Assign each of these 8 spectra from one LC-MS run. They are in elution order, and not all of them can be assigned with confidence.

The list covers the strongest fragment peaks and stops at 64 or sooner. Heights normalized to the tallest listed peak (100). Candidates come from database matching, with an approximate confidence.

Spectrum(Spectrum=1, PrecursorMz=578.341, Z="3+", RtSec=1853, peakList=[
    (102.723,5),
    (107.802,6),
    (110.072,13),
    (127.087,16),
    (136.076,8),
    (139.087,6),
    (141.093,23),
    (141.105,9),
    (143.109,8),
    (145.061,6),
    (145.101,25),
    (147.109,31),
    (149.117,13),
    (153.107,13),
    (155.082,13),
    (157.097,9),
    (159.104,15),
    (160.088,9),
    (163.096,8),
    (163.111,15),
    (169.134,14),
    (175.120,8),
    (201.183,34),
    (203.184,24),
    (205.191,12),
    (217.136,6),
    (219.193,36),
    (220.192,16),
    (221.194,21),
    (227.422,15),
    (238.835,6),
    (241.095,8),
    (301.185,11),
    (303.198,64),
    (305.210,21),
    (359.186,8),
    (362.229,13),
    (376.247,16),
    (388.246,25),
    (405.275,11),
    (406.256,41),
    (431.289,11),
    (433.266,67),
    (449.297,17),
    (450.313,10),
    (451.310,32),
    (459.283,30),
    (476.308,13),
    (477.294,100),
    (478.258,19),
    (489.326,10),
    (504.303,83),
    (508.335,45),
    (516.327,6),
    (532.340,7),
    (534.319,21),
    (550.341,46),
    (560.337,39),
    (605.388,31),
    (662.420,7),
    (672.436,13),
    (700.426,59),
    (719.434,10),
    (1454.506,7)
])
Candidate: [iTRAQ8plex]-QAPVLGGSGGPGK[iTRAQ8plex] [98%]
PTMs: an iTRAQ 8-plex tag on the N-terminus and an iTRAQ 8-plex tag on K13
Bonds covered: 8 of 12
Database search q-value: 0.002
Observed mass: 1732.001 Da
Assignments: 303.198 is y3++; 305.210 is tag ion; 405.275 is a1; 433.266 is b1; 451.310 is y1; 476.308 is a2; 504.303 is b2; 508.335 is y2; 605.388 is y3; 662.420 is y4; 700.426 is b4; 719.434 is y5

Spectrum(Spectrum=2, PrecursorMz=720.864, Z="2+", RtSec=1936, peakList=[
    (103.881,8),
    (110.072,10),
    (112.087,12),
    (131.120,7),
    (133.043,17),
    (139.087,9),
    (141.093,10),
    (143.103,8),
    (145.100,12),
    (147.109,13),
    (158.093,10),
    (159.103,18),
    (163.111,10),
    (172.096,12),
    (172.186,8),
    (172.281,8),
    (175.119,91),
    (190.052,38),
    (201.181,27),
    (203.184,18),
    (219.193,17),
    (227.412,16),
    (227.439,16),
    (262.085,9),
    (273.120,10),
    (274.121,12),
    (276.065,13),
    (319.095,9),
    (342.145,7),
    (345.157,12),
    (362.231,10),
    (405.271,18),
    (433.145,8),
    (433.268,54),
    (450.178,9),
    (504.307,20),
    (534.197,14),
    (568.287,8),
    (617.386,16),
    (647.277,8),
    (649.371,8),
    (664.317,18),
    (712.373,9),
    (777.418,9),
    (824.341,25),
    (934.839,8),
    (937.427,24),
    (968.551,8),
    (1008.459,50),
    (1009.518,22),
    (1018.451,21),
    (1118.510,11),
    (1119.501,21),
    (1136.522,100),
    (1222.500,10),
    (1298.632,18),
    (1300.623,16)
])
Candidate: [iTRAQ8plex]-QALC[Carbamidomethyl]LTC[Carbamidomethyl]DR [90%]
PTMs: an iTRAQ 8-plex tag on the N-terminus, carbamidomethylation on C4 and carbamidomethylation on C7
Bonds covered: 6 of 8
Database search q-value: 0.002
Observed mass: 1439.713 Da
Assignments: 112.087 is immonium R-NH3; 133.043 is immonium C(cam); 158.093 is y1-NH3; 175.119 is y1; 273.120 is y2-NH3; 345.157 is internal ALC[Carbamidomethyl]; 405.271 is a1; 433.145 is y3-NH3; 433.268 is b1; 450.178 is y3; 504.307 is b2; 534.197 is y4-NH3; 617.386 is b3; 647.277 is y5-NH3; 664.317 is y5; 777.418 is b4; 824.341 is y6; 937.427 is y7; 1008.459 is y8

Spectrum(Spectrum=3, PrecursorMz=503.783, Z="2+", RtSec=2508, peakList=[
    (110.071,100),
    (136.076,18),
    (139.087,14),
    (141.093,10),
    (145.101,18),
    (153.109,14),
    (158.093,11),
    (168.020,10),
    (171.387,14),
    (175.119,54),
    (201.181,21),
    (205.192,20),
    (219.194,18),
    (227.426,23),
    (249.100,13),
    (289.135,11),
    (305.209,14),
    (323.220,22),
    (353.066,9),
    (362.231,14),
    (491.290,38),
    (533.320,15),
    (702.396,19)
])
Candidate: unknown
Observed mass: 1005.551 Da

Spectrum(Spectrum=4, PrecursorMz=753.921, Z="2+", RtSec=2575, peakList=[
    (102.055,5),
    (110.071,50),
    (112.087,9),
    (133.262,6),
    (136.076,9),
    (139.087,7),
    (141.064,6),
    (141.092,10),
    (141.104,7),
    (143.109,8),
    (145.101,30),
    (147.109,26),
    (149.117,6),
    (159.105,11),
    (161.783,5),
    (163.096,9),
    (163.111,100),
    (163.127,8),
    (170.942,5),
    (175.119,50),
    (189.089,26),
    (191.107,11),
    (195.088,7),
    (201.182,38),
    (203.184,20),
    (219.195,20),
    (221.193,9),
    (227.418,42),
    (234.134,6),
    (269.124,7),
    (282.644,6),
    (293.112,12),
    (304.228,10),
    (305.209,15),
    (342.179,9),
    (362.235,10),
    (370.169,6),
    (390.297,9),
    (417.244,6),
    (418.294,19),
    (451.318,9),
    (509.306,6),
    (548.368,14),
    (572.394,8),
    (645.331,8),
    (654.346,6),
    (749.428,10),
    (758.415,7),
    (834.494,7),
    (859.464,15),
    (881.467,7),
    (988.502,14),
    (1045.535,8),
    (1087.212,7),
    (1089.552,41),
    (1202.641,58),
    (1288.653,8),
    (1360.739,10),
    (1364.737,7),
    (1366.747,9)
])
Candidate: [iTRAQ8plex]-ITETLNNIER [95%]
PTMs: an iTRAQ 8-plex tag on the N-terminus
Bonds covered: 7 of 9
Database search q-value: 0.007
Observed mass: 1505.827 Da
Assignments: 102.055 is immonium E; 112.087 is immonium R-NH3; 175.119 is y1; 305.209 is tag ion; 390.297 is a1; 417.244 is y3; 418.294 is b1; 645.331 is y5; 749.428 is b4; 758.415 is y6; 859.464 is y7; 988.502 is y8; 1089.552 is y9

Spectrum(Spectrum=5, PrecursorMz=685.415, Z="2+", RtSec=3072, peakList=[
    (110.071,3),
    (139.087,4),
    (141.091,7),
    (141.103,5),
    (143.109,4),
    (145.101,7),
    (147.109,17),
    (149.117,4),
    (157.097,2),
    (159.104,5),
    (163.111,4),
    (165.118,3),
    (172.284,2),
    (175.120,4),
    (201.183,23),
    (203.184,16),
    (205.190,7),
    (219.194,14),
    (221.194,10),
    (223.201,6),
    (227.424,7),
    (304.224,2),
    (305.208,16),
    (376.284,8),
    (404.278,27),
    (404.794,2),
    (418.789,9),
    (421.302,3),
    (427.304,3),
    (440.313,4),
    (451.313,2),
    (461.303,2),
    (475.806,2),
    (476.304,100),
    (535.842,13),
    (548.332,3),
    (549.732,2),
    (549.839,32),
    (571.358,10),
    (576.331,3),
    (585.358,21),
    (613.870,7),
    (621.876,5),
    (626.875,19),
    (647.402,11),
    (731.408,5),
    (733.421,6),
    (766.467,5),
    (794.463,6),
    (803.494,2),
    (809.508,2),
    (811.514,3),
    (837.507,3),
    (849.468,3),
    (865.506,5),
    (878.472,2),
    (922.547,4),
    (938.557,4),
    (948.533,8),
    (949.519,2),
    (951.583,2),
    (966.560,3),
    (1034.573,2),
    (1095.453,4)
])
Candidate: not identified
Observed mass: 1368.815 Da

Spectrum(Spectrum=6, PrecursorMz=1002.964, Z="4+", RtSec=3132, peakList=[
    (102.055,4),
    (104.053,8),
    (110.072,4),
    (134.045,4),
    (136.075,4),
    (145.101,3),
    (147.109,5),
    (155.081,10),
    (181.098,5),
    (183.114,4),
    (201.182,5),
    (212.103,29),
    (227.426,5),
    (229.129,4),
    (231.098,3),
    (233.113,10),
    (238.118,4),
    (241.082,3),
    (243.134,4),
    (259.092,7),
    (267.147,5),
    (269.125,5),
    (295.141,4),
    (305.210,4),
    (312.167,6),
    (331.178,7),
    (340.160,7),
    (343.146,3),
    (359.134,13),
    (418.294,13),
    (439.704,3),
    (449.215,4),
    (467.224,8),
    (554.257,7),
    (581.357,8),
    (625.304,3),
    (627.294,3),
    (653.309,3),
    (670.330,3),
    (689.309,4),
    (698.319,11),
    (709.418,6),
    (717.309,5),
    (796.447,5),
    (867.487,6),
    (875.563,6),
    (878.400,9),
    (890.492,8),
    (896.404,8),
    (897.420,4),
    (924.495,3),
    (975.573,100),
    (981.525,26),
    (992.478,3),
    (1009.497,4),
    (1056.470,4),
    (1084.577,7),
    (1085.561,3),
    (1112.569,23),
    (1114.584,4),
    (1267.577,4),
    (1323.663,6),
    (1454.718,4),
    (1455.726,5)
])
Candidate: no peptide assigned
Observed mass: 4007.827 Da

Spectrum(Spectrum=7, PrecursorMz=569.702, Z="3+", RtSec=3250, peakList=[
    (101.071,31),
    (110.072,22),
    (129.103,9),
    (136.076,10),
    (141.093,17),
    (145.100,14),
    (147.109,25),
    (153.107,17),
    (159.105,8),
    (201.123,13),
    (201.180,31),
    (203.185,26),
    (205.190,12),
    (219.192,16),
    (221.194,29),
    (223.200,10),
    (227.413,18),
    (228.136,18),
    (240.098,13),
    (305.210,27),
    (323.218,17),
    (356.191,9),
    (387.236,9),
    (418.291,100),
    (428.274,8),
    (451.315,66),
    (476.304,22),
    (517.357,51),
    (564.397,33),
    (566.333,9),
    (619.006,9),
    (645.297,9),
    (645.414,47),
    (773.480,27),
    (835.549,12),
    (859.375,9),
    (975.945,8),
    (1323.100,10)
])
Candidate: [iTRAQ8plex]-IVQQVTGILK[iTRAQ8plex] [95%]
PTMs: an iTRAQ 8-plex tag on the N-terminus and an iTRAQ 8-plex tag on K10
Bonds covered: 7 of 9
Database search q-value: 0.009
Observed mass: 1706.084 Da
Assignments: 101.071 is immonium Q; 201.123 is internal VT; 305.210 is tag ion; 356.191 is internal VQQ; 418.291 is b1; 451.315 is y1; 517.357 is b2; 564.397 is y2; 645.414 is b3; 773.480 is b4; 835.549 is y5

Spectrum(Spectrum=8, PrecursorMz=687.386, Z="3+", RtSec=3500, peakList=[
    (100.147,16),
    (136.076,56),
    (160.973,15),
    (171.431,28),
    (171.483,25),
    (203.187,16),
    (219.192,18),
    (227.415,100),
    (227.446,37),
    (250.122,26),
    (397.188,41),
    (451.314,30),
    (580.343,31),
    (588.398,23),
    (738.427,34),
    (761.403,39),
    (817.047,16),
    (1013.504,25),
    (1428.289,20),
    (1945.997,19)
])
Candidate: no confident match
Observed mass: 2059.136 Da

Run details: Sample origin: Capra hircus. The sample: strain: Anhui white goat; material: ovary; itraq mix: prepubertal and pubertal ovaries. Digestion enzyme: trypsin. Instrument | Q Exactive HF.